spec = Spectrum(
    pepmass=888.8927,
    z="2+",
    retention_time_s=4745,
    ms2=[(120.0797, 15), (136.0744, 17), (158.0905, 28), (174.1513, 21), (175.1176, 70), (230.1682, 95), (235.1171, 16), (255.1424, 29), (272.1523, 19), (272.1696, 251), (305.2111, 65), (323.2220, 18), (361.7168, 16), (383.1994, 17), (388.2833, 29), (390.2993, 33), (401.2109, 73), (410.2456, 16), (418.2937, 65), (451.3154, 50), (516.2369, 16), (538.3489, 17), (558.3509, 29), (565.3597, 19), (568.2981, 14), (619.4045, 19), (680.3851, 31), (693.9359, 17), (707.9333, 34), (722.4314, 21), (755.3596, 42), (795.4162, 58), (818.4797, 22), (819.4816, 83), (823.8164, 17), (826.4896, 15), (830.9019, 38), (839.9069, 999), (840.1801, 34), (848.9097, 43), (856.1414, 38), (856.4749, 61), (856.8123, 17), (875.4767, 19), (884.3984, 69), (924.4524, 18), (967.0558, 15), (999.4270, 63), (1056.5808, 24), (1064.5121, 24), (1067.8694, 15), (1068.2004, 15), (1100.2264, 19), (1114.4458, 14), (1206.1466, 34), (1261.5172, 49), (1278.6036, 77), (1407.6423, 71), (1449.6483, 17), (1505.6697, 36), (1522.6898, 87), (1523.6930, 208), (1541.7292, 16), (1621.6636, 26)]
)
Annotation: 175.1176 is y1+ +R, 272.1696 is y2+ +P, 401.2109 is y3+ +E, 516.2369 is y4+ +D, 418.2937 is b1+ +(tmtpro)-L, 565.3597 is b2+ +F, 680.3851 is b3+ +D, 795.4162 is b4+ +D, 924.4524 is b5+ +E, 158.0905 is y1-NH3+, 255.1424 is y2-NH3+, 383.1994 is y3-H2O+, 755.3596 is y7-H3PO4+, 884.3984 is y8-H3PO4+, 999.4270 is y9-H3PO4+, 1114.4458 is y10-H3PO4+, 1261.5172 is y11-H3PO4+, 1064.5121 is b7-H3PO4+, 1278.6036 is b9-H3PO4+, 1407.6423 is b10-H3PO4+, 390.2993 is a1+, 839.9069 is prec-H3PO4++, 120.0797 is imm F, 305.2111 is whole tag
Match: (tmtpro)-LFDDEAS(ph)VDEPR
Match probability: 99%
Modifications: a TMTpro tag on the N-terminus and phosphorylation on S7
Formula: C67[13C]7H115N16[15N]2O30P
Precursor error: -13.0 ppm
Share of listed intensity explained: 62%
Bonds covered: 9 of 11
Order taken from the database: A6-V8

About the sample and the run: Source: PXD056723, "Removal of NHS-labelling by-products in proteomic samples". The study covers Homo sapiens and Bos taurus. Sample conditions: strain: Expi293; material: cell line tryptic peptides; treatment: pooled quench conditions; extract: phosphopeptide enriched (Zr IMAC); pooled channels: Tris, hydroxylamine, methylamine quench. The proteins had been digested by trypsin. Spectra from Orbitrap Ascend, fragmentation method HCD.